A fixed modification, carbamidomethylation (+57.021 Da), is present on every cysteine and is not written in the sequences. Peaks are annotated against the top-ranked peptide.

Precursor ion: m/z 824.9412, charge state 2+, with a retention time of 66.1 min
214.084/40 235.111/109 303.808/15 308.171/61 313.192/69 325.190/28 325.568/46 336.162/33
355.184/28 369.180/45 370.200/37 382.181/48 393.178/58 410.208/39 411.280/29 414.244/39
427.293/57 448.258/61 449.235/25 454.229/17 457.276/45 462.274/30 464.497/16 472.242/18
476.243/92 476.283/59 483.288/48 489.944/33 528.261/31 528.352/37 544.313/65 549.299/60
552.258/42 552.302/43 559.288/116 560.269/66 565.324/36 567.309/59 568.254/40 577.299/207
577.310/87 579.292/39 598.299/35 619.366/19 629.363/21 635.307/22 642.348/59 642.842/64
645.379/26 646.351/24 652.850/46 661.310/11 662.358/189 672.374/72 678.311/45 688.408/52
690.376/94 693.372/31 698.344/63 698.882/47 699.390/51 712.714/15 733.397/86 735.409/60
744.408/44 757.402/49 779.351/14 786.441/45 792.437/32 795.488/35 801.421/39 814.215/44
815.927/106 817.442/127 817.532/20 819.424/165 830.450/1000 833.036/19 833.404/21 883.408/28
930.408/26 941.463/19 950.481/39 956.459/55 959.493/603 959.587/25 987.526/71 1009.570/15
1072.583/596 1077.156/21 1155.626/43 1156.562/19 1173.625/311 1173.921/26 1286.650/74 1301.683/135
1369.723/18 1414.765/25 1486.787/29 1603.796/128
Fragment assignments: 476.28 -> y4, 662.36 -> y5, 733.40 -> y6, 830.45 -> y7, 959.49 -> y8, 1072.58 -> y9, 1173.63 -> y10, 1301.68 -> y11, 1414.77 -> y12, 235.11 -> b2, 476.24 -> b4, 577.30 -> b5, 690.38 -> b6, 819.42 -> b7, 987.53 -> b9, 1155.63 -> y10-H2O, 642.35 -> y11-H2O++, 698.88 -> y12-H2O++, 559.29 -> b5-H2O, 560.27 -> b5-NH3, 672.37 -> b6-H2O, 801.42 -> b7-H2O, 1156.56 -> b10-NH3, 1369.72 -> b12-H2O, 448.26 -> a4, 549.30 -> a5, 815.93 -> parent-H2O++, 472.24 -> QTLE internal, 699.39 -> y12-H2O++ isotope
Top candidate: YALQTLEPAWITSR
Posterior probability: 0.99
Other contenders: n/a
Molecular formula: C76H117N19O22
Error: +3.5 ppm
Backbone bonds with an ion: 9 of 13
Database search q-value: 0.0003
Stretches of unproven order: Y1-A2, I11-R14

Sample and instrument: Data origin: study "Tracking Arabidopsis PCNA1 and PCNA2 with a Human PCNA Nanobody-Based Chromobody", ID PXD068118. Organism of origin: Arabidopsis thaliana. The sample: material: flower buds; genotype: pPCNA1-PCNA1-TagRFP expressing; treatment: pull-down with RFP-Trap; extract: formaldehyde cross-linked RFP-Trap immunoprecipitate. The protease here was trypsin. Source instrument: timsTOF Pro 2.